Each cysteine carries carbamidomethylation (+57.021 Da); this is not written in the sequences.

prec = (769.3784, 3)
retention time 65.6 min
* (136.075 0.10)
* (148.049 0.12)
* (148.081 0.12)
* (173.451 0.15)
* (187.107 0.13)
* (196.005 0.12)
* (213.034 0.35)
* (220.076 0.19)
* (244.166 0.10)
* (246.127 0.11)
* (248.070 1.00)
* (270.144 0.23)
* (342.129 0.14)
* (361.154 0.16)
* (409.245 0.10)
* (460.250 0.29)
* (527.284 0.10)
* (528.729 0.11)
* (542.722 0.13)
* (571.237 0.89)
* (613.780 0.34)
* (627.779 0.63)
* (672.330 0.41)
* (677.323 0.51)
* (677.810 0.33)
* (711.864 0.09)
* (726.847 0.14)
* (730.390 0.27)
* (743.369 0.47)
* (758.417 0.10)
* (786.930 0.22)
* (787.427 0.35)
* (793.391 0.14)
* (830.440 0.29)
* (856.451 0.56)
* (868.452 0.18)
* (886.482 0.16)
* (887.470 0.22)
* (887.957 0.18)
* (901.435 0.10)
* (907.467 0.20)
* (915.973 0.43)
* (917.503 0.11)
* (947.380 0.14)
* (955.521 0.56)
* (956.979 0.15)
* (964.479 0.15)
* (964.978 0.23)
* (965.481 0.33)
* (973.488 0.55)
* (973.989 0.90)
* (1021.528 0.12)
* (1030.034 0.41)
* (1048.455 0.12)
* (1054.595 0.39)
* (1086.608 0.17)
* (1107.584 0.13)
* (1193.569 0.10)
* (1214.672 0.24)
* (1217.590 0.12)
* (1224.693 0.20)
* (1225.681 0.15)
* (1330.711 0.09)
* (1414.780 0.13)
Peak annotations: Imm-Y (136.075); a2 (220.076); b2 (248.070); b3 (361.154); y3 (409.245); y6 (730.390); y13++ (758.417); y14++ (786.930); y14++ M+1 (787.427); y15++ (830.440); y7 (886.482); y16++ (887.470); y17-NH3++ (907.467); y17++ (915.973); y18-H2O++ (964.479); y18-NH3++ (964.978); y18-NH3++ M+1 (965.481); y18++ (973.488); y18++ M+1 (973.989); y19-NH3++ (1021.528); y19++ (1030.034); y9 (1086.608); y10 (1214.672); y12 (1414.780)
Top hit: SCIDGNSGTSIQSLRPHSYVK
Match confidence: very high
Next best: none found
Calculated monoisotopic mass: 2305.1121 Da; Precursor mass error: +0.6 ppm; Intensity explained: 43%; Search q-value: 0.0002; Organism: Homo sapiens; Neutral mass: 2305.113 Da; Order not fixed by the main ion series: S1-C2, S10-I11, S13-L14, P16-S18, Y19-K21

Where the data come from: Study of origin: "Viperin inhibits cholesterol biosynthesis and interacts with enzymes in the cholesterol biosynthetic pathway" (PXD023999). Organism(s): Homo sapiens. Experimental condition: strain: HEK293T; material: cells; genotype: 3x-FLAG-viperin overexpression; treatment: anti-FLAG pull-down; extract: anti-FLAG immunoprecipitation. Protease used: trypsin. Fragmentation was carried out by HCD, with Orbitrap Fusion as the instrument.